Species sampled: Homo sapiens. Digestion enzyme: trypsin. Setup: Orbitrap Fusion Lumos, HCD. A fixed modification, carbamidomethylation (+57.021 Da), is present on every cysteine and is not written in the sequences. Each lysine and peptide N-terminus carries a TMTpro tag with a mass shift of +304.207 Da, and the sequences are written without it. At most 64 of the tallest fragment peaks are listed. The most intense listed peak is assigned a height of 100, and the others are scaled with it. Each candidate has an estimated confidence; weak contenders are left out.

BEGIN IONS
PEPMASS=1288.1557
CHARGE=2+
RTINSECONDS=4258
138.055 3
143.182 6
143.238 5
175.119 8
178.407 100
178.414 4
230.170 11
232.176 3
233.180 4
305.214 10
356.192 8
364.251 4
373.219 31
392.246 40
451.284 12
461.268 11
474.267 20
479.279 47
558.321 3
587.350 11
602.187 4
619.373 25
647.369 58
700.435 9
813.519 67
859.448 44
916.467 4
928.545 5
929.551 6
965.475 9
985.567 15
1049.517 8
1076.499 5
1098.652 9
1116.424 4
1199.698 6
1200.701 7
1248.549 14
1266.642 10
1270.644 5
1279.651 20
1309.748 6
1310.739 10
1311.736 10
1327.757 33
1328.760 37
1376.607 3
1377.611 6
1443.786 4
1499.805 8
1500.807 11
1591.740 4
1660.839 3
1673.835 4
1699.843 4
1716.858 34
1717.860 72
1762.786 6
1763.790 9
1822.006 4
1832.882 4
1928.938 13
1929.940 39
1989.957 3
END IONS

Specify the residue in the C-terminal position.
R = arginine.

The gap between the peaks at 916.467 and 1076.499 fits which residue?
Between the peaks lies a gap of 160.032, matching cysteine (C) with carbamidomethylation, for which the residue mass is 160.031.

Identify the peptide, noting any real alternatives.
* SSPAPDGCGDQTLGDLLLTPTR: 0.99

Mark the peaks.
{"y_1+": 175.119, "y_3+": 373.219, "y_4+": 474.267, "y_5+": 587.350, "y_6+": 700.435, "y_7+": 813.519, "y_8+": 928.545, "y_9+": 985.567, "y_10+": 1098.652, "y_11+": 1199.698, "y_12+": 1327.757, "y_14+": 1499.805, "y_16+": 1716.858, "y_18+": 1928.938, "b_1+": 392.246, "b_2+": 479.279, "b_4+": 647.369, "b_6+": 859.448, "b_7+": 916.467, "b_8+": 1076.499, "b_10+": 1248.549, "b_11+": 1376.607, "b_15+": 1762.786, "y_3-NH3+": 356.192, "y_12-H2O+": 1309.748, "y_12-NH3+": 1310.739, "y_16-NH3+": 1699.843, "b_2-H2O+": 461.268, "b_3-H2O+": 558.321, "a_1+": 364.251, "a_2+": 451.284, "a_4+": 619.373, "precursor-NH3++": 1279.651, "int. PDGCGD": 602.187, "whole tag": 305.214, "y_8+ 13C": 929.551, "y_11+ 13C": 1200.701, "y_12-NH3+ 13C": 1311.736, "y_12+ 13C": 1328.760, "y_14+ 13C": 1500.807, "b_15+ 13C": 1763.790}

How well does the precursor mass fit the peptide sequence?
Compared with the calculated m/z (1288.1533), the error amounts to +1.9 ppm.

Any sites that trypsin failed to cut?
No, none.

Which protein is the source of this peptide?
Trifunctional purine biosynthetic protein adenosine-3 (GART, P22102), residues 639 to 660.